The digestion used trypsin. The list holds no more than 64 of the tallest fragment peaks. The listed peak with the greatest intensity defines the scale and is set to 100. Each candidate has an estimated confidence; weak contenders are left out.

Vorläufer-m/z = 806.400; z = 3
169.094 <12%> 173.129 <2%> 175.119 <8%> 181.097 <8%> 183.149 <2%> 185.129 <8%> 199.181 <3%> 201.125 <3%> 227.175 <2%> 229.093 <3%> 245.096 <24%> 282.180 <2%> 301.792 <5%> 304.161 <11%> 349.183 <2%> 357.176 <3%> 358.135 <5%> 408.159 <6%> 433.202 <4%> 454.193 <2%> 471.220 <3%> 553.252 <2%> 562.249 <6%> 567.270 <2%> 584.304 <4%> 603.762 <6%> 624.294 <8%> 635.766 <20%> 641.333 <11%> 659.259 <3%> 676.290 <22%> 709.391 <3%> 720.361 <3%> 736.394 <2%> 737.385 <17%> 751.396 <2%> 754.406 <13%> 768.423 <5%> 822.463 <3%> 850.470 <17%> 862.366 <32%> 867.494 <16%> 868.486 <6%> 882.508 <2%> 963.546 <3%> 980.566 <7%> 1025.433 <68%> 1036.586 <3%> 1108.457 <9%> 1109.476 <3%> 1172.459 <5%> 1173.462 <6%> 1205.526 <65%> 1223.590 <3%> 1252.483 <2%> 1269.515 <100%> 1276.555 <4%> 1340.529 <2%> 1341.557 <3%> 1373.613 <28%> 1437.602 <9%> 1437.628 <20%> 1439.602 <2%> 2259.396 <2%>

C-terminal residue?
Arginine (R).

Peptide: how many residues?
Length: 20 residues.

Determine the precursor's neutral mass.
Using (m/z − 1.00728) × 3, the mass is 2416.178 Da.

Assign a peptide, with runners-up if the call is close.
LAVNNEILLPAPM(ox)YWNEEER
Certainty: high, 99%

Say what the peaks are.
175.119 (y1+ +R); 304.161 (y2+ +E); 433.202 (y3+ +E); 562.249 (y4+ +E); 676.290 (y5+ +N); 862.366 (y6+ +W); 1025.433 (y7+ +Y); 1172.459 (y8+ +M(ox)); 1269.515 (y9+ +P); 1437.602 (y11+ +PA); 185.129 (b2+ +LA); 641.333 (b6+); 754.406 (b7+ +I); 867.494 (b8+ +L); 980.566 (b9+ +L); 659.259 (y5-NH3+); 1205.526 (y9-CH4SO+); 1252.483 (y9-NH3+); 1276.555 (y10-CH4SO+); 1373.613 (y11-CH4SO+); 624.294 (b6-NH3+); 736.394 (b7-H2O+); 737.385 (b7-NH3+); 850.470 (b8-NH3+); 963.546 (b9-NH3+); 199.181 (int. IL-CO); 227.175 (int. IL); 229.093 (int. NN); 245.096 (int. PM(ox)); 282.180 (int. LPA); 357.176 (int. NEI); 358.135 (int. NNE); 408.159 (int. PM(ox)Y); 471.220 (int. NNEI); 1173.462 (y8+ isotope)

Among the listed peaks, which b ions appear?
b2, b6, b7, b8 and b9.

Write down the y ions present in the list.
y1, y2, y3, y4, y5, y6, y7, y8, y9 and y11.

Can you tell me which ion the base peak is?
The m/z 1269.515 peak is y9+, meaning the last 9 residues (PMYWNEEER), charge 1+.

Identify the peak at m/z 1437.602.
m/z 1437.602 corresponds to y11+, i.e. the last 11 residues (PAPMYWNEEER), charge 1+.